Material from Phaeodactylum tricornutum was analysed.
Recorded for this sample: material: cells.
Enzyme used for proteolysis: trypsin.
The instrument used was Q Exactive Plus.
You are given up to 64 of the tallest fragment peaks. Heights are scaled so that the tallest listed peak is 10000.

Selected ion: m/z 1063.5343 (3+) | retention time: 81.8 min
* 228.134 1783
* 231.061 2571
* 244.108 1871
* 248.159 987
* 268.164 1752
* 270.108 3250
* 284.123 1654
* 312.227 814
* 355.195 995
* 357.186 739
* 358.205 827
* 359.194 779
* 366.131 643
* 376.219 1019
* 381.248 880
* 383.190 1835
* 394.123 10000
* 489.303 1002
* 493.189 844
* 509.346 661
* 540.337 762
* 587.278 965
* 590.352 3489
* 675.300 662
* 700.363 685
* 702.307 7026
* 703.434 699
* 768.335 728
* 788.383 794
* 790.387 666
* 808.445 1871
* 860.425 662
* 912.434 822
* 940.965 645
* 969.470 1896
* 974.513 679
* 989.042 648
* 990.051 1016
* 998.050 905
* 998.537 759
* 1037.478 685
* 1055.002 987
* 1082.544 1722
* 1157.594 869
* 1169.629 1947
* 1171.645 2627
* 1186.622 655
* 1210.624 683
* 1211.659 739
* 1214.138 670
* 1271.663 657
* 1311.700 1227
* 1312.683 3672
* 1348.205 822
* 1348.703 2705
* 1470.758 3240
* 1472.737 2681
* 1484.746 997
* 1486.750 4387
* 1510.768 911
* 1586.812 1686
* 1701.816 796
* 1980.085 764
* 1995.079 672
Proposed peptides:
1. DDYVPGDLGFDPLGLKP[+15.9949]SDPEELITLQTK (45%)
2. DDYVPGDLGFDP[+15.9949]LGLKPSDPEELITLQTK (20%)
Same sequence; the site is what is uncertain.
Annotation for the first candidate:
231.061 → b2
248.159 → y2
268.164 → internal-PLG
270.108 → internal-PGD
358.205 → y3-H2O
359.194 → y3-NH3
366.131 → a3
376.219 → y3
381.248 → internal-PLGL
383.190 → internal-PGDL
394.123 → b3
489.303 → y4
493.189 → b4
509.346 → internal-PLGLK
587.278 → internal-PGDLGF
590.352 → y5
703.434 → y6
989.042 → y18-H2O^2+
998.050 → y18^2+
1157.594 → y21^2+
1171.645 → y10
1214.138 → y22^2+
1271.663 → y23^2+
1348.703 → y25^2+
1470.758 → y27-H2O^2+
1486.750 → y13
1995.079 → y18